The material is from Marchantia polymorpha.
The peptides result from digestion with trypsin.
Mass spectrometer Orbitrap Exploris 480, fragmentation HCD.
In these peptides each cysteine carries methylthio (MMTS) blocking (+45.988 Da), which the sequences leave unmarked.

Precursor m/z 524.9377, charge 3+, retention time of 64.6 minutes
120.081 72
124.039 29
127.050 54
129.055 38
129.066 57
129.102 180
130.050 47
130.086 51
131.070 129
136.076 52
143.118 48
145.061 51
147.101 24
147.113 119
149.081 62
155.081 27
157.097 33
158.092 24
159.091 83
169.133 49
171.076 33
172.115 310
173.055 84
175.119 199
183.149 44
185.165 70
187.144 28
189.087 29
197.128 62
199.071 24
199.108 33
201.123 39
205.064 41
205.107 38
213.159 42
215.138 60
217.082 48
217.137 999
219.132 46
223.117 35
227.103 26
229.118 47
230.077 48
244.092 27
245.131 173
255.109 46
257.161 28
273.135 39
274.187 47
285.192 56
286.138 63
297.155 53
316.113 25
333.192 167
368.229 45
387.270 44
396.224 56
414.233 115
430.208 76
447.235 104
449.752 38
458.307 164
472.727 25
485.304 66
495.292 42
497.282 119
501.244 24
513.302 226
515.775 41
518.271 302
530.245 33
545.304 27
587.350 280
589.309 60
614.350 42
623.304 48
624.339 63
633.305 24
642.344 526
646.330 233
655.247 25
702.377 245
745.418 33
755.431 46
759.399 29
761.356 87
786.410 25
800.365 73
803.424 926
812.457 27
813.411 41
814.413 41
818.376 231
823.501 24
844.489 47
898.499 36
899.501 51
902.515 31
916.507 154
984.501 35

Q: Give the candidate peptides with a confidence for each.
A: {"KGVEVELGDGAANWK": "99%"}

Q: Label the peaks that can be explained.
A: 147.113 (y1); 333.192 (y2); 447.235 (y3); 518.271 (y4); 589.309 (y5); 646.330 (y6); 761.356 (y7); 818.376 (y8); 285.192 (b3); 414.233 (b4); 513.302 (b5); 642.344 (b6); 755.431 (b7); 812.457 (b8); 984.501 (b10); 129.102 (y1-H2O); 130.086 (y1-NH3); 430.208 (y3-NH3); 501.244 (y4-NH3); 800.365 (y8-H2O); 396.224 (b4-H2O); 199.108 (b4-NH3^2+); 495.292 (b5-H2O); 624.339 (b6-H2O); 485.304 (a5); 614.350 (a6); 230.077 (int GDG); 244.092 (int DGA); 286.138 (int GVE); 159.091 (immonium W)
Apparently also in the isolation window: MLTDEALVR (2+, m/z 524.28): 175.119 (y1); 245.131 (b2); 274.187 (y2); 387.270 (y3); 458.307 (y4); 587.350 (y5); 702.377 (y6); 803.424 (y7); 916.507 (y8)